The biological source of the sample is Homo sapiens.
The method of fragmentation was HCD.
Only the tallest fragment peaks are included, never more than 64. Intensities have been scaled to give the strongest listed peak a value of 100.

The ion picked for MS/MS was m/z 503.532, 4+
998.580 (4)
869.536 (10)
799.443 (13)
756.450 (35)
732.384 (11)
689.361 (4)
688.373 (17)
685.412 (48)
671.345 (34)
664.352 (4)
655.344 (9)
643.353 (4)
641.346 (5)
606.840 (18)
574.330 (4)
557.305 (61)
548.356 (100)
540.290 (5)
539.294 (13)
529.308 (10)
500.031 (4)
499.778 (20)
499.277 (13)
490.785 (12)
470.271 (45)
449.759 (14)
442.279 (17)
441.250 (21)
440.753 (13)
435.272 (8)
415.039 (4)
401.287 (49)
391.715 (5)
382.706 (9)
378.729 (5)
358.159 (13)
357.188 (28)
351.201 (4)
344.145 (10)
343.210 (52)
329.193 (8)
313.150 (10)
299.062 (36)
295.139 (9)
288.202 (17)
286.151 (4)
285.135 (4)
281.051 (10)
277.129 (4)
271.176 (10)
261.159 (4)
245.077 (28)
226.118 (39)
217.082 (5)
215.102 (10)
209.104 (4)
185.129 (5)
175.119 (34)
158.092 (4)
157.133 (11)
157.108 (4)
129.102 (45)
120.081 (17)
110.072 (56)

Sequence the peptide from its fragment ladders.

For precursor m/z 503.532 and charge 4+: neutral mass 2010.099 Da.

The y series is read from the C-terminus and starts from water plus a proton (19.018):
y1 175.119: +156.101 = R
y2 288.202: +113.083 = L/I
y3 401.287: +113.085 = L/I
y4 548.356: +147.069 = F
y5 685.412: +137.056 = H
y6 756.450: +71.038 = A
y7 869.536: +113.086 = L/I
y8 998.580: +129.044 = E
Step from the last y ion to MH+: 1012.53 = residues not identified by this step

b fragments, read from the N-terminus, starting with one proton (1.007):
b2 286.151: +285.144 = possibly E + R, or V + W (order not shown)
b3 357.188: +71.037 = A
b4 470.271: +113.083 = L/I
b5 557.305: +87.034 = S
b6 671.345: +114.040 = N
b7 799.443: +128.098 = K

The complement of y 998.580 lies 214.09 from b 799.443: possibly D + V (order not shown)

These steps get as far as <gap 285.144>ALSNK<gap 214.09>ELAHFLLR, leaving the gaps open. L stands for leucine or isoleucine, which have the same mass.

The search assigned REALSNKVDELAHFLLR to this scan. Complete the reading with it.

285.144 = RE (calculated 285.144)
214.09 = VD (calculated 214.095)
Peptide mass: 2010.101 Da (calculated).

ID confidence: 0.99
Annotation:
110.072: Imm-H
120.081: Imm-F
157.108: y1-H2O
157.133: int. AL-CO
158.092: y1-NH3
175.119: y1
185.129: int. AL
209.104: int. AH
215.102: int. VD
217.082: int. DE-CO
245.077: int. DE
261.159: int. FL
271.176: y2-NH3
285.135: int. HF
286.151: b2
288.202: y2
329.193: a3
343.210: y5++
344.145: int. VDE
357.188: b3
358.159: int. DEL
378.729: y6++
391.715: b7-NH3++
401.287: y3
435.272: y7++
440.753: b8-H2O++
441.250: b8-NH3++
442.279: a4
449.759: b8++
470.271: b4
490.785: y8-H2O++
499.277: precursor-NH3++++
529.308: a5
539.294: b5-H2O
548.356: y4
557.305: b5
606.840: y10++
643.353: a6
655.344: b12-NH3++
671.345: b6
685.412: y5
732.384: b13++
756.450: y6
799.443: b7
869.536: y7
998.580: y8